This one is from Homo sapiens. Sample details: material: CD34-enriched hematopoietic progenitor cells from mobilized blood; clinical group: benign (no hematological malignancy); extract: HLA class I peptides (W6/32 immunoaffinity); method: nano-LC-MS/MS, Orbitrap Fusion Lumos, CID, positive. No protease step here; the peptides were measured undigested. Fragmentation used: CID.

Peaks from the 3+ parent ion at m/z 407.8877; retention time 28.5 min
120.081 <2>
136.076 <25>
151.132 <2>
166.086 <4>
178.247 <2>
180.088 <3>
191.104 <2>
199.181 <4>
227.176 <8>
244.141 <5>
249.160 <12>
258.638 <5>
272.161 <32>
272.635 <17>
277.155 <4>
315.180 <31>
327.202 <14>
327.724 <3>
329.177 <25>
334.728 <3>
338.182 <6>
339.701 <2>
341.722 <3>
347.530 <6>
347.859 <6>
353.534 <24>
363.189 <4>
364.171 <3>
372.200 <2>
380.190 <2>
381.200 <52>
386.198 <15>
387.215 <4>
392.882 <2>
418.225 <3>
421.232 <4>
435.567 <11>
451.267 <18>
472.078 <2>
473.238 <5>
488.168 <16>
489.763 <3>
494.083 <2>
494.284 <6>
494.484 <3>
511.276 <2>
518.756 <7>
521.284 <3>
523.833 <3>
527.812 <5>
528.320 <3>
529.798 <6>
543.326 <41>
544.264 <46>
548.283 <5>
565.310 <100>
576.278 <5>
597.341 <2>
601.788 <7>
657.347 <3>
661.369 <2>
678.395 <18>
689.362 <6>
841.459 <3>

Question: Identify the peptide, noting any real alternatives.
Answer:
#1 SRHYLNIRY, 0.99

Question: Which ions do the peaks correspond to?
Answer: y4+ 565.310, b3+ 381.200, b4+ 544.264, b5++ 329.177, immonium Y 136.076, y3+ 451.267, y5+ 678.395, b4++ 272.635, b6++ 386.198, int. YL-CO 249.160, y2+ 338.182, y4-NH3+ 548.283, b2+ 244.141, b3-H2O+ 363.189, y6++ 421.232, int. YL 277.155, b3-NH3+ 364.171, b5+ 657.347, y7++ 489.763, y6+ 841.459, y5++ 339.701, y5-NH3+ 661.369, b3++ 191.104

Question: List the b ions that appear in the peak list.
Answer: b2, b3, b4, b5 and b6.